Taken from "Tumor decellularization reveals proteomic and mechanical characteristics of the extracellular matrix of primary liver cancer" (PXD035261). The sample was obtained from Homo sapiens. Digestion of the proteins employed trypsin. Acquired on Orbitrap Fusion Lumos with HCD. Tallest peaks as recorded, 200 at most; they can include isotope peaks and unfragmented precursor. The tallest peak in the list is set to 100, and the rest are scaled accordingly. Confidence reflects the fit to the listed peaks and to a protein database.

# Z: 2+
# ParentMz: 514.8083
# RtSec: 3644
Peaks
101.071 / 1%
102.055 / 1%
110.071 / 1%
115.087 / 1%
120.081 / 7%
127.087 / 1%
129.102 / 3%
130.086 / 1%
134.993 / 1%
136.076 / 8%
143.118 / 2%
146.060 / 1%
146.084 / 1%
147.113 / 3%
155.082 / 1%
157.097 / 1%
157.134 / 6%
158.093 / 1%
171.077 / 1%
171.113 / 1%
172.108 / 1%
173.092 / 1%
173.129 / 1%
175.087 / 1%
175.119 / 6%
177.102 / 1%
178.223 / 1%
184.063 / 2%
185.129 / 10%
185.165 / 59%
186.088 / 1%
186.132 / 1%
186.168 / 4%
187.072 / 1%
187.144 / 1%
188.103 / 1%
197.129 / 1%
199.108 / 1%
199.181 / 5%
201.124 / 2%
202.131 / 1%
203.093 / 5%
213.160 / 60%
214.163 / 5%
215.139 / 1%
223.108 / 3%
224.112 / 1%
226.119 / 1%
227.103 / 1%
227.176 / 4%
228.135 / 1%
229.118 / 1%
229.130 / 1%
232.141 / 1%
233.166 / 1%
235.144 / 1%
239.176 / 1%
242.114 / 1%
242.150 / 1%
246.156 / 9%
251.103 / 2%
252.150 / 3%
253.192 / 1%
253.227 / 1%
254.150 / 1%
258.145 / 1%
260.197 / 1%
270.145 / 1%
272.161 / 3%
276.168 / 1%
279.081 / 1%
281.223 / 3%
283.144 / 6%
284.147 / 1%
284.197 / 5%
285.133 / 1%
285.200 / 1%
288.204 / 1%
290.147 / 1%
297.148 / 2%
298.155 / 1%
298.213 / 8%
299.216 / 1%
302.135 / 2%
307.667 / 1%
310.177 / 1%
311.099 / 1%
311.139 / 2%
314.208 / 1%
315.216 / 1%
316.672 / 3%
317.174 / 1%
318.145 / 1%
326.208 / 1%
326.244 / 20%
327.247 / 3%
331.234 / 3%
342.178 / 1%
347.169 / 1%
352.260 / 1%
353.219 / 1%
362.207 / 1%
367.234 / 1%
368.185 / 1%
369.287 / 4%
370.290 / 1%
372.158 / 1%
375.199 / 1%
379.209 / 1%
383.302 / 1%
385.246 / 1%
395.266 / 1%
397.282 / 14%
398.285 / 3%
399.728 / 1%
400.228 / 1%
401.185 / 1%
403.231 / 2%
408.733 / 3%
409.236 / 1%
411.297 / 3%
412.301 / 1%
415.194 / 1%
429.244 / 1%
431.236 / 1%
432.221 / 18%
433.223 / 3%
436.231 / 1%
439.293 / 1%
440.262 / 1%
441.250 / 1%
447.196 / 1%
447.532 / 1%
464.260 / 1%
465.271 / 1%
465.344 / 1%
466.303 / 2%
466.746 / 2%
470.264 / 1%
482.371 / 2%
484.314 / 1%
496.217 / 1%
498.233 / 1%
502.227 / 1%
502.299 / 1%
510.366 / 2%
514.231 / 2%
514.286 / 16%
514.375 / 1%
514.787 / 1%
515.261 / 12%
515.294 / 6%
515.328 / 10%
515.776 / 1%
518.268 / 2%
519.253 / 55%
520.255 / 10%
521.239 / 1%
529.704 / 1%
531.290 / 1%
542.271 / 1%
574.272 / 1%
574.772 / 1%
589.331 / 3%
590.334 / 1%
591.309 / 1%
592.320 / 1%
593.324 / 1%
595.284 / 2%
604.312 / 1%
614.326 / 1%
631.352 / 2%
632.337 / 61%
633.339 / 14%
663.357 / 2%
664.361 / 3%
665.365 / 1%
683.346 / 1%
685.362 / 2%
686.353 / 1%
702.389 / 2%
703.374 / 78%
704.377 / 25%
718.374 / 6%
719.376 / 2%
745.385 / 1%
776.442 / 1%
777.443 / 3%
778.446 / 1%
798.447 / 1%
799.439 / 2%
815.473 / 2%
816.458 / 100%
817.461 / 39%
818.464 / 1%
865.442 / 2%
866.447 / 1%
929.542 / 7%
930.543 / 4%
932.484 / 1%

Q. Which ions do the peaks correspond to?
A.
157.134: internal LA-CO
158.093: y1-NH3
173.129: internal LS-CO
175.119: y1
185.129: internal LA
185.165: a2
186.132: internal LA isotope
186.168: a2 isotope
187.072: internal GQ[Deamidated]
199.181: internal LL-CO
201.124: internal LS
213.160: b2
214.163: b2 isotope
227.176: internal LL
229.130: y2-NH3
246.156: y2
254.150: internal ALS-H2O
258.145: internal LSG
272.161: internal ALS
298.213: internal LLA
299.216: internal LLA isotope
307.667: y6-H2O++
316.672: y6++
317.174: y6++ isotope
326.244: b3
327.247: b3 isotope
369.287: a4
370.290: a4 isotope
375.199: y3
385.246: internal LALS
397.282: b4
398.285: b4 isotope
399.728: y8-H2O++
408.733: y8++
409.236: y8++ isotope
411.297: internal LLAL
412.301: internal LLAL isotope
415.194: y4-NH3
432.221: y4
433.223: y4 isotope
465.271: y9++
482.371: a5
502.227: y5-NH3
510.366: b5
519.253: y5
520.255: y5 isotope
614.326: y6-H2O
632.337: y6
633.339: y6 isotope
685.362: y7-H2O
686.353: y7-NH3
703.374: y7
704.377: y7 isotope
798.447: y8-H2O
799.439: y8-NH3
816.458: y8
817.461: y8 isotope
818.464: y8 2nd isotope
929.542: y9
930.543: y9 isotope

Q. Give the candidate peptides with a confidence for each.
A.
1) VLLALSGQ[Deamidated]AR (99%)